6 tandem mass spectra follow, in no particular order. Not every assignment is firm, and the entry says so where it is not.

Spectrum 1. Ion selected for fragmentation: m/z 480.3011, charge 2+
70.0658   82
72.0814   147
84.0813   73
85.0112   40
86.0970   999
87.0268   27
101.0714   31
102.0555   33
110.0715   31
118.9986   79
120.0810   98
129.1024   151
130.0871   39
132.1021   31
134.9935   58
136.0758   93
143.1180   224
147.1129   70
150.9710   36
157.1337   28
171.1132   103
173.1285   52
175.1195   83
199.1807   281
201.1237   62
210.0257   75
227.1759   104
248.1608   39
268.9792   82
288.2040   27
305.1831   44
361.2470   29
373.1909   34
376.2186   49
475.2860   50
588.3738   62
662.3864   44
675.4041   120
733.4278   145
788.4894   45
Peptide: ILAMGLLTK
ID confidence: 0.90
Precursor mass error: -0.9 ppm
Bonds covered: 5 of 8
Taxon: Saccharomyces cerevisiae
Order not shown by the fragments: M4-L6
Fragment ions: 84.0813 (Imm-K-17) | 86.0970 (Imm-L/I) | 129.1024 (y1-18) | 130.0871 (y1-17) | 143.1180 (int(GL-28)) | 147.1129 (y1) | 171.1132 (int(GL)) | 199.1807 (a2) | 227.1759 (b2) | 248.1608 (y2) | 361.2470 (y3) | 373.1909 (int(LAMG)) | 662.3864 (y6) | 733.4278 (y7)

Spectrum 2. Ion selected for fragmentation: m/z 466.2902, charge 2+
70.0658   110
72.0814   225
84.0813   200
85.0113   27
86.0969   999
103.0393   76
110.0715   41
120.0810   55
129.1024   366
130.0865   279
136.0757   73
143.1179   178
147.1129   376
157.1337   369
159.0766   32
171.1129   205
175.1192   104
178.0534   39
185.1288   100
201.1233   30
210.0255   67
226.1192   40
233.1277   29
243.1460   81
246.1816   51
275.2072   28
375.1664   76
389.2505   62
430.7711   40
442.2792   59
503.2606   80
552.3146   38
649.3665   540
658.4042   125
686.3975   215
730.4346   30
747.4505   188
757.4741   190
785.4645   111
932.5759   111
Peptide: ALTRPFVK
ID confidence: 0.99
Precursor mass error: +0.8 ppm
Bonds covered: 5 of 7
Taxon: Saccharomyces cerevisiae
Order not shown by the fragments: T3-R4, P5-F6
Fragment ions: 70.0658 (Imm-P) | 72.0814 (Imm-V) | 84.0813 (Imm-K-17) | 86.0969 (Imm-L/I) | 120.0810 (Imm-F) | 129.1024 (y1-18) | 130.0865 (y1-17) | 147.1129 (y1) | 157.1337 (a2) | 185.1288 (b2) | 246.1816 (y2) | 430.7711 (y7^2) | 442.2792 (b4) | 658.4042 (a6) | 686.3975 (b6) | 747.4505 (y6) | 757.4741 (a7) | 785.4645 (b7)

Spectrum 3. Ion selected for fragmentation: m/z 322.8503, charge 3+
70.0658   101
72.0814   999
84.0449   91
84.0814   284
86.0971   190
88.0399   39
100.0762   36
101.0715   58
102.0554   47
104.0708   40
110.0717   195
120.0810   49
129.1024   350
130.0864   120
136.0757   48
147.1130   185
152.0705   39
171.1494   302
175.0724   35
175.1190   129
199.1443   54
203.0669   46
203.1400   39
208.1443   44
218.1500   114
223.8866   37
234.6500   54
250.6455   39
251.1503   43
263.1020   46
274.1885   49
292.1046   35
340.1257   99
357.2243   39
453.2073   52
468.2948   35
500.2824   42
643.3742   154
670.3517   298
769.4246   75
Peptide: QQLEHIAK
ID confidence: 0.90
Precursor mass error: -0.4 ppm
Bonds covered: 3 of 7
Taxon: Chlamydomonas reinhardtii
Order not shown by the fragments: Q1-E4, H5-I6
Fragment ions: 84.0449 (Imm-E-18) | 84.0814 (Imm-K-17) | 86.0971 (Imm-L/I) | 101.0715 (a1) | 102.0554 (Imm-E) | 110.0717 (Imm-H) | 129.1024 (y1-18) | 130.0864 (y1-17) | 147.1130 (y1) | 218.1500 (y2) | 234.6500 (y4^2) | 468.2948 (y4)

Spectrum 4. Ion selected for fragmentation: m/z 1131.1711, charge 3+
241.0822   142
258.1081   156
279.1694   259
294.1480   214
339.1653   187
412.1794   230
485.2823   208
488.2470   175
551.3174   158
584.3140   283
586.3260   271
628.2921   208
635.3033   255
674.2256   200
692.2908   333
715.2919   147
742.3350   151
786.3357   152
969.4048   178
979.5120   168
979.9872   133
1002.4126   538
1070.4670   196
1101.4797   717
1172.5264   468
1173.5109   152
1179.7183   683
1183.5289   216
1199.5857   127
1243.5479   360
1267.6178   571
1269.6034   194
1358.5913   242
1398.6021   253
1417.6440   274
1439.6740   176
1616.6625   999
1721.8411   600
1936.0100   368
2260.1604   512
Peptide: DRAEQDASEVAADEEPQGETLVADQEDDVIF
ID confidence: 0.90
Precursor mass error: +1.6 ppm
Bonds covered: 9 of 30
Taxon: Saccharomyces cerevisiae
Order not shown by the fragments: D1-D6, S8-E9, P16-V29, I30-F31
Fragment ions: 258.1081 (int(AAD)) | 279.1694 (y2) | 412.1794 (int(EPQG)) | 715.2919 (b6) | 786.3357 (b7) | 1002.4126 (b9) | 1101.4797 (b10) | 1172.5264 (b11) | 1243.5479 (b12) | 1358.5913 (b13) | 1616.6625 (b15)

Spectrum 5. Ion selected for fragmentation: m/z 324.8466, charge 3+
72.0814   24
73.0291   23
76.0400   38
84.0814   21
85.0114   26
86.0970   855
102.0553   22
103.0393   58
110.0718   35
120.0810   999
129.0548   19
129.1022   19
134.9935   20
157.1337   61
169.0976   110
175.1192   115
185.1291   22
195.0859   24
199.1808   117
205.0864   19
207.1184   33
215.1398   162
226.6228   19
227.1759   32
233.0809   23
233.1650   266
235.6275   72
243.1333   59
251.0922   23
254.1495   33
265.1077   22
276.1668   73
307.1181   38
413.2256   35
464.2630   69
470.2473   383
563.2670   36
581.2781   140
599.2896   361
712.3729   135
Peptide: FILEGHTR
ID confidence: 0.99
Precursor mass error: -0.9 ppm
Bonds covered: 6 of 7
Taxon: Saccharomyces cerevisiae
Order not shown by the fragments: F1-I2
Fragment ions: 86.0970 (Imm-L/I) | 102.0553 (Imm-E) | 110.0718 (Imm-H) | 120.0810 (Imm-F) | 175.1192 (y1) | 195.0859 (int(GH)) | 199.1808 (int(IL-28)) | 207.1184 (y3^2) | 215.1398 (int(LE-28)) | 226.6228 (y4-18^2) | 227.1759 (int(IL)) | 233.1650 (a2) | 235.6275 (y4^2) | 243.1333 (int(LE)) | 276.1668 (y2) | 413.2256 (y3) | 470.2473 (y4) | 581.2781 (y5-18) | 599.2896 (y5) | 712.3729 (y6)

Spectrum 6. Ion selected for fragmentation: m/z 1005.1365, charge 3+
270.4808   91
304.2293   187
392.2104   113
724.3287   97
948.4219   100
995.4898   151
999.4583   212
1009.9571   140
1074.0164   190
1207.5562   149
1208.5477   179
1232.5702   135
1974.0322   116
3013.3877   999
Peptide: SSTTSSTSKKPASASSSSHGTTHSSASSTGSK
ID confidence: 0.60
Fragment ions: 392.2104 (y4) | 948.4219 (y10) | 995.4898 (b10) | 999.4583 (precursor-17^3) | 1009.9571 (y22^2) | 1074.0164 (y23^2) | 1207.5562 (y13) | 3013.3877 (precursor)

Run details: Organisms in this study: Chlamydomonas reinhardtii and Saccharomyces cerevisiae. The protein sample was treated with trypsin for digestion. For these measurements the instrument was Q Exactive HF. Multiply charged fragments may be listed at their singly charged m/z, since the data were charge-deconvoluted.